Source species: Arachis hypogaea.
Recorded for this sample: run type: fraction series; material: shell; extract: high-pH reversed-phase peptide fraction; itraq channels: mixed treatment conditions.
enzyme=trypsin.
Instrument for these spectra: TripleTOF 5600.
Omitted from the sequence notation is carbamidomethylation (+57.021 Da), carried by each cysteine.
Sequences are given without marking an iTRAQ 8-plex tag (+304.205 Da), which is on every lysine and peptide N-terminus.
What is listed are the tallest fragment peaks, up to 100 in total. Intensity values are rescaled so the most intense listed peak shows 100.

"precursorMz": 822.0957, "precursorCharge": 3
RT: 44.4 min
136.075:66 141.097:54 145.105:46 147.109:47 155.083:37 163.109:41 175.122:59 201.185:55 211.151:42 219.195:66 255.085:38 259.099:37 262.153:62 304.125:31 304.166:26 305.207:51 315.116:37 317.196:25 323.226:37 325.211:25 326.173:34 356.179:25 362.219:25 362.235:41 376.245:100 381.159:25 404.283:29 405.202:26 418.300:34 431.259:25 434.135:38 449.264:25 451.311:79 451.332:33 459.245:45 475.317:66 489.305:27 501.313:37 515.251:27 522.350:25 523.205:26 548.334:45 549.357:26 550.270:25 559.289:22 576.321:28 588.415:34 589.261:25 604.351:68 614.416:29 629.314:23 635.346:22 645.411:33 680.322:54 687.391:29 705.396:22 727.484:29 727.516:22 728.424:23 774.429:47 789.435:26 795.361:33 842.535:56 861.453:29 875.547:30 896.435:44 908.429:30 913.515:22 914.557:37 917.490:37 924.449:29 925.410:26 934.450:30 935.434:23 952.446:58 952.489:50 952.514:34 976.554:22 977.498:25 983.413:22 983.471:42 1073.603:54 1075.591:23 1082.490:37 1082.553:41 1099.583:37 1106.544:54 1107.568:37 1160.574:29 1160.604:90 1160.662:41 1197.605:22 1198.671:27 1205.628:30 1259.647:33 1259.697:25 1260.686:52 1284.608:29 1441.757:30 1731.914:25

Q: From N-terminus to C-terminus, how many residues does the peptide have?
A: Peptide length = 21 residues.

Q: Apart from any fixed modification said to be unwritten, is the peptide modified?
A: No, nothing to report.

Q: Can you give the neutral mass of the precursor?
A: Multiplying (m/z − 1.00728) by 3 gives a neutral mass of 2463.265 Da.

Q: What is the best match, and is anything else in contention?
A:
1. AVETSCPGVVSCADILALAAR, firm, 99%

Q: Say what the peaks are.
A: 175.12 -> y1 +R; 317.20 -> y3 +AA; 501.31 -> y5 +AL; 727.48 -> y7 +IL; 1160.60 -> y11; 1259.70 -> y12 +V; 376.25 -> b1 +A; 475.32 -> b2 +V; 604.35 -> b3 +E; 705.40 -> b4 +T; 952.49 -> b6 +SC; 1106.54 -> b8 +PG; 1205.63 -> b9 +V; 687.39 -> b4-H2O; 774.43 -> b5-H2O; 934.45 -> b6-H2O; 434.14 -> int(SCAD)

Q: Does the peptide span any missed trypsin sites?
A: No site was missed.

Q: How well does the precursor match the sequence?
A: A theoretical m/z of 822.0996 puts the error at -4.7 ppm.

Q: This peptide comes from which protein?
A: Peroxidase (Ahy_Scaffold1g107154, A0A444WUN0), residues 106 to 126.